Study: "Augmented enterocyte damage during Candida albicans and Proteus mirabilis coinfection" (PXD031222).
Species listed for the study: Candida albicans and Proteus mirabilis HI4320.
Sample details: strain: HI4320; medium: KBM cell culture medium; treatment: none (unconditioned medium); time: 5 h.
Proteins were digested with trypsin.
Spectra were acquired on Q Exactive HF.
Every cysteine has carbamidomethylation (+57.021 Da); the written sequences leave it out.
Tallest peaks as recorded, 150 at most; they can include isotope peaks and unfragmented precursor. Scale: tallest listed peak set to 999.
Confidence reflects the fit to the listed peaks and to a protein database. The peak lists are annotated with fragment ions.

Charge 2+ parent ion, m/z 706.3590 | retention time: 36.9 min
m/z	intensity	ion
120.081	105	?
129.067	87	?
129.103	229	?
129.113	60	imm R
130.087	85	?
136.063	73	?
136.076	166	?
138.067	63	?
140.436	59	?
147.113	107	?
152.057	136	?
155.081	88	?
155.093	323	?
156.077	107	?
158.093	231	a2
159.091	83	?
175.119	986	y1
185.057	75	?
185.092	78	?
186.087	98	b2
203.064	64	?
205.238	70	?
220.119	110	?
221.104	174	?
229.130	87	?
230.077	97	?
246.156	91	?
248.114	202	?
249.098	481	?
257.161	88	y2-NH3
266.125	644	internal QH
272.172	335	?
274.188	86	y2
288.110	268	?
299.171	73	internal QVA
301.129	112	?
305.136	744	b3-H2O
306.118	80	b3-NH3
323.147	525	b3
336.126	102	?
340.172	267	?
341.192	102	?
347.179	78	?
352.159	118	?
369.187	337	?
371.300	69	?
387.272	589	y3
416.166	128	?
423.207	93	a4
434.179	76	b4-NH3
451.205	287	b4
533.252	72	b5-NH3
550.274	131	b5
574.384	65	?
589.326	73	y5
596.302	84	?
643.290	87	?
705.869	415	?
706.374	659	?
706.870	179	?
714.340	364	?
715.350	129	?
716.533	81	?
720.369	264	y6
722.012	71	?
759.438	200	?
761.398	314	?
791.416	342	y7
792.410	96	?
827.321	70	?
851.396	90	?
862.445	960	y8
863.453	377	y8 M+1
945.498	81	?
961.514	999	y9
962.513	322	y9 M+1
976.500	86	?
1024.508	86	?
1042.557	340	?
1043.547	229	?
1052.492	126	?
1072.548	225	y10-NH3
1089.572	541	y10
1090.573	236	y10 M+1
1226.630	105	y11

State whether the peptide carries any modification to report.
None to report.

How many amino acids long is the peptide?
The peptide is 13 residues long.

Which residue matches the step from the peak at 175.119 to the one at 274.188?
Gap of 99.069 observed, consistent with residue mass 99.068 for valine (V).

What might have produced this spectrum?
{"GQHQVAAMSDIVR": "high, 99%"}

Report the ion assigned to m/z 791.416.
m/z 791.416 is assigned as y7, that is, the last 7 residues (AMSDIVR), charge 1+.

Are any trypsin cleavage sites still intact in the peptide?
No site was missed.